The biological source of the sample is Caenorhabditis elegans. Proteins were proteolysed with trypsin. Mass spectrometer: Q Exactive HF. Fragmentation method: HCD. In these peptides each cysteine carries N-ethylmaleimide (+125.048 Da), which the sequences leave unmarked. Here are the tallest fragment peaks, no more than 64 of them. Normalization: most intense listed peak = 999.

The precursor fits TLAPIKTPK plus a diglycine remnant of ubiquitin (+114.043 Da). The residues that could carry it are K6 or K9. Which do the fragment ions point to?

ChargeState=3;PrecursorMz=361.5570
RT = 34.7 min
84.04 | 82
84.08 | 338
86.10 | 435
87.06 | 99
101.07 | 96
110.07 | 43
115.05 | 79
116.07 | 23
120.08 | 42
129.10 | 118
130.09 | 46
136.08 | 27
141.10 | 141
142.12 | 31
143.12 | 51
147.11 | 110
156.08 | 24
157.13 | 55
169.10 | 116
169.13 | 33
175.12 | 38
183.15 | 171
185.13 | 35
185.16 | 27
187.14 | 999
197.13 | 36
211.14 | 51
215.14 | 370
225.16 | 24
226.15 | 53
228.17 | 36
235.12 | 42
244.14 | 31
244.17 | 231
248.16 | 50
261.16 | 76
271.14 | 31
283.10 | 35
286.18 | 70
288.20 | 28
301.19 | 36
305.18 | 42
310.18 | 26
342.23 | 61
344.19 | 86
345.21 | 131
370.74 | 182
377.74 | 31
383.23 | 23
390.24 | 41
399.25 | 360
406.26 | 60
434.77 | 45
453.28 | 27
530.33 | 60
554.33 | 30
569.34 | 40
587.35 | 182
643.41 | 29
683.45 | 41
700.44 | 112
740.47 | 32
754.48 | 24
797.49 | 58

The modification sits at K6, so the peptide is TLAPIK(+114.04)TPK. The ion evidence from y1 at 147.11, y2 at 244.17 and y3 at 345.21 matches a modified K6 and not a modification on K9.

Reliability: 0.99
Matched peaks: y1 147.11, y2 244.17, y3 345.21, y4 587.35, y5 700.44, y6 797.49, y6²⁺ 399.25, y7²⁺ 434.77, b2 215.14, b3 286.18, b4 383.23, y1-H2O 129.10, y1-NH3 130.09, y2-H2O 226.15, y4-H2O 569.34, y6-H2O²⁺ 390.24, b2-H2O 197.13, a2 187.14, AP-CO internal 141.10, LA-CO internal 157.13, AP internal 169.10, PI-CO internal 183.15, LA internal 185.13, PI internal 211.14, K(+114.04)T internal 344.19, PIK(+114.04) internal 453.28, PIK(+114.04)T internal 554.33, immonium K-NH3 84.08, immonium L/I 86.10